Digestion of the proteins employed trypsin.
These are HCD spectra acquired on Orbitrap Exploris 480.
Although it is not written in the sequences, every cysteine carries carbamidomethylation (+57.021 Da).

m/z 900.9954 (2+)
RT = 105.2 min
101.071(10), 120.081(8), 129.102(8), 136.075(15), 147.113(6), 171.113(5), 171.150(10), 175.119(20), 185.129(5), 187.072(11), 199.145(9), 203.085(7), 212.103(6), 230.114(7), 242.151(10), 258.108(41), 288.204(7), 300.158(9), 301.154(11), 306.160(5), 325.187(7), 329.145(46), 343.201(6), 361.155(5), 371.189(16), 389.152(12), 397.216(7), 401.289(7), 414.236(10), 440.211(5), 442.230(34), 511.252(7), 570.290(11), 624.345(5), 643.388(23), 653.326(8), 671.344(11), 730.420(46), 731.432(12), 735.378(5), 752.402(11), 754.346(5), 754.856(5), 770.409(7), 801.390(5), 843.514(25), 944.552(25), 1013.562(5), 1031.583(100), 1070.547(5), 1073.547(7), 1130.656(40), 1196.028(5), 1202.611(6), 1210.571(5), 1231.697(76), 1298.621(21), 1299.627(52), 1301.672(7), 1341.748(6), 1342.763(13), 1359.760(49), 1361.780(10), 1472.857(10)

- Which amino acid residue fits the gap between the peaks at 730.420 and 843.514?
  A difference of 113.094 is observed; it matches leucine or isoleucine (L/I), residue mass 113.084.

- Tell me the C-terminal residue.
  The residue is arginine (R).

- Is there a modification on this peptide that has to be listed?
  No modifications to list.

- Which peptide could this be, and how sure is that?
  ADAALQTVSTLSGGQLLR
Confidence in the match: 0.99

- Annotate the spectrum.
  immonium Q (101.071); y1 (175.119); internal AL (185.129); b2 (187.072); a3 (230.114); internal LQ (242.151); b3 (258.108); y2 (288.204); a4 (301.154); internal LQT-H2O (325.187); b4 (329.145); internal LQT (343.201); y3 (401.289); a5 (414.236); b5 (442.230); b6 (570.290); y6 (643.388); b7-H2O (653.326); b7 (671.344); y7 (730.420); b8-H2O (752.402); b8 (770.409); y8 (843.514); y9 (944.552); y10-H2O (1013.562); y10 (1031.583); y11 (1130.656); y12 (1231.697); y13-H2O (1341.748); y13 (1359.760); y14 (1472.857)

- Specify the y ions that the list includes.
  y1, y2, y3, y6, y7, y8, y9, y10, y11, y12, y13 and y14.

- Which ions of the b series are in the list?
  b2, b3, b4, b5, b6, b7 and b8.

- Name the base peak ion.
  The peak at m/z 1031.583 is y10: the last 10 residues (STLSGGQLLR), charge 1+.

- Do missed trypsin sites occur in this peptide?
  Missed cleavages: none.